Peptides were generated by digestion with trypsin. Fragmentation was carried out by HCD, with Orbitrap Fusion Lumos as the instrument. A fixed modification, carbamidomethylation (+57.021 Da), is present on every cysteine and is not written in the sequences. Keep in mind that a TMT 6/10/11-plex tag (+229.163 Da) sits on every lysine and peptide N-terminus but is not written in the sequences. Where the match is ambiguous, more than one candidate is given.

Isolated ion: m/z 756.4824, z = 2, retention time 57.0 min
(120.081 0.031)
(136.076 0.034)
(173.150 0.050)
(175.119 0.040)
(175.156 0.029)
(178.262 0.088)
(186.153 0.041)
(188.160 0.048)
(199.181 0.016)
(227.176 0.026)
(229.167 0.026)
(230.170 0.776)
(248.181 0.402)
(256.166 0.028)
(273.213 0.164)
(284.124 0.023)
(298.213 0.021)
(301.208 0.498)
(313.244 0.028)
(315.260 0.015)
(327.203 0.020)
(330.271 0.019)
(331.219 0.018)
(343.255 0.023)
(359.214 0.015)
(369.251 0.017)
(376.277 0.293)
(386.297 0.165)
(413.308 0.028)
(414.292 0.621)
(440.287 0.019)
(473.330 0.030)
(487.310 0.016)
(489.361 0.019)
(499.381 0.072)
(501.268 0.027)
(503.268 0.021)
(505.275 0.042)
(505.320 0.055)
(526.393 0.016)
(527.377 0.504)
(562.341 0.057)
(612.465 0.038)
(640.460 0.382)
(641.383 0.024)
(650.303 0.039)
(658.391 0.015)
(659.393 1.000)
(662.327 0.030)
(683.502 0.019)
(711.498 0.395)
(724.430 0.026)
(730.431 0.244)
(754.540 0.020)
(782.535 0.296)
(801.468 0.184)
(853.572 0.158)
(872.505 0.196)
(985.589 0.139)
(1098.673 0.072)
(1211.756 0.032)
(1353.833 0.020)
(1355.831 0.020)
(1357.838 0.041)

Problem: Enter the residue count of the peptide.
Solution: A total of 11 residues.

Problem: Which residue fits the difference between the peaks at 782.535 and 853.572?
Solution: The gap comes to 71.037. The residue that fits is alanine (A), residue mass 71.037.

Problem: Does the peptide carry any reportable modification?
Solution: None to report.

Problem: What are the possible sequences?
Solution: AIILAAAPGEK (0.99)

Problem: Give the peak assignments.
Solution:
* 376.277 = y1
* 505.320 = y2
* 562.341 = y3
* 659.393 = y4
* 730.431 = y5
* 801.468 = y6
* 872.505 = y7
* 985.589 = y8
* 1098.673 = y9
* 1211.756 = y10
* 301.208 = b1
* 414.292 = b2
* 527.377 = b3
* 640.460 = b4
* 711.498 = b5
* 782.535 = b6
* 853.572 = b7
* 487.310 = y2-H2O
* 641.383 = y4-H2O
* 273.213 = a1
* 386.297 = a2
* 499.381 = a3
* 612.465 = a4
* 683.502 = a5
* 754.540 = a6
* 199.181 = int II-CO
* 227.176 = int II
* 256.166 = int LAA
* 284.124 = int PGE
* 298.213 = int ILA
* 327.203 = int LAAA
* 369.251 = int ILAA
* 230.170 = cleaved tag

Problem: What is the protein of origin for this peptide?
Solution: DNA (cytosine-5)-methyltransferase 1 (H671_4g12469, A0A061I9I5), residues 1720 to 1730 (shared; other genes: 3).

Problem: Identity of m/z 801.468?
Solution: The signal at m/z 801.468 is annotated y6: the last 6 residues (AAPGEK), charge 1+.